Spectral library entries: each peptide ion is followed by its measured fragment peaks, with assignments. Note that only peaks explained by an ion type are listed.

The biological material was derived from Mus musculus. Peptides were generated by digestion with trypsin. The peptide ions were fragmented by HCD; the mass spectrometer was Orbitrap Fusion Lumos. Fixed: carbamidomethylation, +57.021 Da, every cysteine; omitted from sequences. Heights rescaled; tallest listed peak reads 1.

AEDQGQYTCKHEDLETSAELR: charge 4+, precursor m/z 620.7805
173.0914, 0.903 <a2>
175.1183, 0.133 <y1>
186.0869, 0.097 <int QG>
201.0865, 0.662 <b2>
244.0931, 0.258 <int DQ>
288.1654, 0.122 <y5++>
288.2020, 0.549 <y2>
316.1141, 0.135 <b3>
417.2440, 0.375 <y3>
488.2841, 0.633 <y4>
575.3160, 0.868 <y5>
676.3637, 1.000 <y6>
679.6463, 0.166 <y17+++>
722.3345, 0.149 <y18+++>
760.6766, 0.716 <y19+++>
781.8253, 0.160 <b13++>
787.3824, 0.092 <y7-H2O>
794.3617, 0.182 <y13++>
803.6838, 0.192 <y20+++>
805.3967, 0.577 <y7>
838.3619, 0.095 <b14++>
844.8892, 0.344 <y14++>
902.8749, 0.196 <b15++>
917.4273, 0.136 <y15-H2O++>
917.9156, 0.113 <y15-NH3++>
918.4792, 0.252 <y8>
926.4318, 0.426 <y15++>
944.3860, 0.101 <b16-H2O++>
1009.9594, 0.104 <y17-H2O++>
1010.4599, 0.176 <y17-NH3++>
1018.9679, 0.532 <y17++>
1033.5155, 0.206 <y9>
1162.5546, 0.168 <y10>
1299.6016, 0.131 <y11>
Est. probability: 99%